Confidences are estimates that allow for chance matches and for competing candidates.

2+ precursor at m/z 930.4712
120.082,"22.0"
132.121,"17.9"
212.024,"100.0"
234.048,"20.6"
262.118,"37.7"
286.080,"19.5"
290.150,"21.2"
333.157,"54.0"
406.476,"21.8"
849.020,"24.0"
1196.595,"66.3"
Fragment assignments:
* 1196.595 = y10
* 333.157 = b3
* 262.118 = b2
* 120.082 = imm. F
* 290.150 = int(AFA)
Assignment: NFAFAIPYLQEQGFSK
Chance of being right: 0.60
Precursor neutral mass: 1858.928 Da

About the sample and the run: The biological material was derived from Bacillus subtilis subsp. subtilis str. 168. Recorded for this sample: strain: 168. The proteins had been digested by trypsin. Measured on Q Exactive.